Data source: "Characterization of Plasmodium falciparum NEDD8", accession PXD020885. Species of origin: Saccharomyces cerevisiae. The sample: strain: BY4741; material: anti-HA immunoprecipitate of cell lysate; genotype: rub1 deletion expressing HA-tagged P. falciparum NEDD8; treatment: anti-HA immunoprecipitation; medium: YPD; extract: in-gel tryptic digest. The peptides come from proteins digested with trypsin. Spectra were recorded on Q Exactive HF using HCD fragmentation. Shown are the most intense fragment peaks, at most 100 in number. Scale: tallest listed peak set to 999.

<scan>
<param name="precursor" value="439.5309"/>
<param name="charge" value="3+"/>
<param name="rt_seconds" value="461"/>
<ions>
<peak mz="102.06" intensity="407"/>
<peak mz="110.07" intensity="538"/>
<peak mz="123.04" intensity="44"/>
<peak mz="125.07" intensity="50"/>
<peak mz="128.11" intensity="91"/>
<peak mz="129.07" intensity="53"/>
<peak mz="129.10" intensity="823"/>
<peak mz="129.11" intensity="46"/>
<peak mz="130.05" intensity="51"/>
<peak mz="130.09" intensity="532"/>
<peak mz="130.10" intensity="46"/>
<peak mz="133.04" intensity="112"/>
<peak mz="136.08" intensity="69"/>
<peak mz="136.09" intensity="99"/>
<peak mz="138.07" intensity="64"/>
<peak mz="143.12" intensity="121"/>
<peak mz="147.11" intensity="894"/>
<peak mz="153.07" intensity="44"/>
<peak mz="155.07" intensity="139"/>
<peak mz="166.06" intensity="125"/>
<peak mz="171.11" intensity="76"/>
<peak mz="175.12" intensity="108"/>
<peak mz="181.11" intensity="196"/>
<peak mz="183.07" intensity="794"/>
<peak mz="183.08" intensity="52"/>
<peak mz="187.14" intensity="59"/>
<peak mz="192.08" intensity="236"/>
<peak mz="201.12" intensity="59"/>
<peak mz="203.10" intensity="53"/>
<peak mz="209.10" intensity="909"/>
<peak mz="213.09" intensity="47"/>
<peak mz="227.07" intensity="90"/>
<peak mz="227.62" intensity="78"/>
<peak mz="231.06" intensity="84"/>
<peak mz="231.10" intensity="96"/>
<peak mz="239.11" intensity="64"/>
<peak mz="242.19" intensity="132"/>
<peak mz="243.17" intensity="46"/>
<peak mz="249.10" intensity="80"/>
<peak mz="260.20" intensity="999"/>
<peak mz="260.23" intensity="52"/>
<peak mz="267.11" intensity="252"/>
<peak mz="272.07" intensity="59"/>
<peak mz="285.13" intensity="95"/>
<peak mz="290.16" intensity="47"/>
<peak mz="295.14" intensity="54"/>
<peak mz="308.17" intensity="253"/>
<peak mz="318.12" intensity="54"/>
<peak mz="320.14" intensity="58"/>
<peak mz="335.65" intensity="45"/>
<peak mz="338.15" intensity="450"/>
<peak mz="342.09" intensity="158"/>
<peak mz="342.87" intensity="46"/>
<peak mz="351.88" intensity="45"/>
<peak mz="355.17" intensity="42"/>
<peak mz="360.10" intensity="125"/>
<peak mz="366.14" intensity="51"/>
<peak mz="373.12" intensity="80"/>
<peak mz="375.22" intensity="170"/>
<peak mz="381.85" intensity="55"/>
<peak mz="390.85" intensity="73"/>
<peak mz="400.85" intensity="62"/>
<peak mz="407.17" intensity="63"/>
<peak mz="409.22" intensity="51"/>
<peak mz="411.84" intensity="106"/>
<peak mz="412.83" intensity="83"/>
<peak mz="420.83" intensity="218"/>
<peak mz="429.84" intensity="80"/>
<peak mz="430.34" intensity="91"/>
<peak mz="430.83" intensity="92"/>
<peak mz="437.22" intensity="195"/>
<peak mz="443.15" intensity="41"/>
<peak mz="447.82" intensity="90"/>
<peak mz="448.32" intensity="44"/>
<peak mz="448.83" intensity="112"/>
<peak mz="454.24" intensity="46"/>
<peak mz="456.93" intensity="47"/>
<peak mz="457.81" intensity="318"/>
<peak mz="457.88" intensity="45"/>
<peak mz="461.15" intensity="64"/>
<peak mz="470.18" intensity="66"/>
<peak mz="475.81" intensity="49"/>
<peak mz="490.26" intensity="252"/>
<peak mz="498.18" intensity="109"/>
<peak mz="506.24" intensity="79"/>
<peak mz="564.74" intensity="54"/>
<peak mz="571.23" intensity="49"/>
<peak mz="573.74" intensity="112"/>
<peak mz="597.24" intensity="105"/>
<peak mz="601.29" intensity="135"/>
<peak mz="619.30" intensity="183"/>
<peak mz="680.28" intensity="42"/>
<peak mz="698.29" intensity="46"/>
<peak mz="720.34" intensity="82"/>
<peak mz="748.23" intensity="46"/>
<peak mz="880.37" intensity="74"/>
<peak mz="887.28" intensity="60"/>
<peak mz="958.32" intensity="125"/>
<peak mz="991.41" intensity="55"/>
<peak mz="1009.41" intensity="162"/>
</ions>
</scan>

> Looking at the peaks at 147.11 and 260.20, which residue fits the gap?
Here the gap is 113.09, a match for leucine or isoleucine (L/I) with its residue mass of 113.08.

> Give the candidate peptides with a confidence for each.
VAHEC[Carbamidomethyl]TEDDLK (prob. 99%)

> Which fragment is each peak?
102.06 (imm. E) | 110.07 (imm. H) | 129.10 (y1-H2O) | 130.09 (y1-NH3) | 133.04 (imm. C(cam)) | 143.12 (a2) | 147.11 (y1) | 171.11 (b2) | 242.19 (y2-H2O) | 243.17 (y2-NH3) | 260.20 (y2) | 290.16 (b3-H2O) | 308.17 (b3) | 320.14 (int. AHE-H2O) | 338.15 (int. AHE) | 342.09 (int. EDD-H2O) | 360.10 (int. EDD) | 375.22 (y3) | 409.22 (a4) | 437.22 (b4) | 461.15 (int. TEDD) | 490.26 (y4) | 498.18 (int. AHEC[Carbamidomethyl]) | 564.74 (y9-H2O++) | 573.74 (y9++) | 597.24 (b5) | 601.29 (y5-H2O) | 619.30 (y5) | 680.28 (b6-H2O) | 698.29 (b6) | 720.34 (y6) | 880.37 (y7) | 991.41 (y8-H2O) | 1009.41 (y8)

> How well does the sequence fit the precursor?
Taking 439.5311 as the calculated m/z, the error equals -0.4 ppm.

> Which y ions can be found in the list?
y1, y2, y3, y4, y5, y6, y7, y8 and y9.

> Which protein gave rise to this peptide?
Single-stranded nucleic acid-binding protein (SBP1, P10080), residues 44 to 54.

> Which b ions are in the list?
b2, b3, b4, b5 and b6.